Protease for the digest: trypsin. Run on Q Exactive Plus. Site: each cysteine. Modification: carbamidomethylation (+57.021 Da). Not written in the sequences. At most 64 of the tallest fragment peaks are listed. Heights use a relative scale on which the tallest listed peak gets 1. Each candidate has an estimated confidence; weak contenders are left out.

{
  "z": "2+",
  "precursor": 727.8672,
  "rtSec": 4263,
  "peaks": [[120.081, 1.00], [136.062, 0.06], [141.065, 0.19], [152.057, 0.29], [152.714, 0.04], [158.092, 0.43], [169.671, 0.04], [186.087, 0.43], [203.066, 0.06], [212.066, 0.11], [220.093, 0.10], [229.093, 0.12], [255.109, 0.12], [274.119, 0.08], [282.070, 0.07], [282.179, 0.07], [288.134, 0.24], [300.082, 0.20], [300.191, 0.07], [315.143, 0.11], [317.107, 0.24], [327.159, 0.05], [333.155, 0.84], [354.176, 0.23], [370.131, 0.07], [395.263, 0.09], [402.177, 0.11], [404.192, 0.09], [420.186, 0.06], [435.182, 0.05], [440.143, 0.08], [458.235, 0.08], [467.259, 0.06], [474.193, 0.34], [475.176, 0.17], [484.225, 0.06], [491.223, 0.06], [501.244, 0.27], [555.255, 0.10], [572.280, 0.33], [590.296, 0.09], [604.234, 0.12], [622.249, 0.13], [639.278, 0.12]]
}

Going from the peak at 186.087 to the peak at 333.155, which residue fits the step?
gap=147.068; residue=phenylalanine (F); residue mass=147.068

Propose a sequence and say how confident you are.
NAFASVILFGTNNS [very strong, 99%]

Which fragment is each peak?
| m/z | ion |
|---|---|
| 220.093 | y2 +NS |
| 435.182 | y4 +TN |
| 639.278 | y6 +FG |
| 186.087 | b2 +NA |
| 333.155 | b3 +F |
| 404.192 | b4 +A |
| 491.223 | b5 +S |
| 590.296 | b6 +V |
| 203.066 | y2-NH3 |
| 317.107 | y3-NH3 |
| 475.176 | y5-NH3 |
| 622.249 | y6-NH3 |
| 315.143 | b3-H2O |
| 474.193 | b5-NH3 |
| 572.280 | b6-H2O |
| 158.092 | a2 |
| 229.093 | internal-NN |
| 282.179 | internal-SVI-H2O |
| 300.191 | internal-SVI |
| 420.186 | internal-FGTN |
| 120.081 | Imm-F |

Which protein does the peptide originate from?
Elongation factor 1-gamma (EEF1G, P26641), residues 355 to 368.

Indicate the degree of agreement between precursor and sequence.
The calculated m/z equals 727.8673; accordingly, the error equals -0.2 ppm.